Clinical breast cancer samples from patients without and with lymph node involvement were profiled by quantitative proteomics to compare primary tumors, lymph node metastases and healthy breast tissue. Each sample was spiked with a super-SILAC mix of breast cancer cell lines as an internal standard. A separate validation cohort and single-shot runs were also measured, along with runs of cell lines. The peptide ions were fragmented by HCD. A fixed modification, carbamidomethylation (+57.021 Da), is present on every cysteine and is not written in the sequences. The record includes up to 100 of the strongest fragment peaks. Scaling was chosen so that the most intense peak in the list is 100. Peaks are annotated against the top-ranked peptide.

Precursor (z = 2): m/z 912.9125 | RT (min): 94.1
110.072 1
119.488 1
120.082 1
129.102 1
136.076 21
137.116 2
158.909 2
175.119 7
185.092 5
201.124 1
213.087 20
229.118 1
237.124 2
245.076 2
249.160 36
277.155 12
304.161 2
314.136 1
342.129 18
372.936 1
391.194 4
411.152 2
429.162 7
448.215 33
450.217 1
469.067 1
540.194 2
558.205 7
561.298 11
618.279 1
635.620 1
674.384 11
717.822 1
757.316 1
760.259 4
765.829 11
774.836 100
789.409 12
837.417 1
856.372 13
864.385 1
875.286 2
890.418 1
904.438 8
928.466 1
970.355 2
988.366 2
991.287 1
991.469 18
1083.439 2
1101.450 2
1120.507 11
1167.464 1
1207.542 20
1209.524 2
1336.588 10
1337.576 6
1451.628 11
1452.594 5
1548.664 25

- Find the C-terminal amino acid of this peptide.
  Arginine, i.e. R.

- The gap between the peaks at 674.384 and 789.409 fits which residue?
  A difference of 115.025 is observed; it matches aspartate (D), residue mass 115.027.

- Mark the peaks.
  [(136.08, "Y immonium"), (175.12, "y1"), (185.09, "internal-PD-CO"), (201.12, "internal-DL-CO"), (213.09, "internal-PD"), (229.12, "internal-DL"), (245.08, "internal-DE"), (249.16, "a2"), (277.16, "b2"), (304.16, "y2"), (342.13, "internal-PDE"), (391.19, "y3"), (429.16, "internal-PDES"), (448.22, "y4"), (558.21, "internal-PDESE"), (561.30, "y5"), (618.28, "b5"), (674.38, "y6"), (765.83, "y14-H2O++"), (774.84, "y14++"), (789.41, "y7"), (856.37, "y15++"), (904.44, "y8"), (991.47, "y9"), (1120.51, "y10"), (1207.54, "y11"), (1336.59, "y12"), (1548.66, "y14")]

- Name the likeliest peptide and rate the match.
  IYPDESESDDLIGSER (prob. 99%)

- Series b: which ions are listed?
  b2 and b5.

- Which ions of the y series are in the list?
  y1, y2, y3, y4, y5, y6, y7, y8, y9, y10, y11, y12, y14 and y15.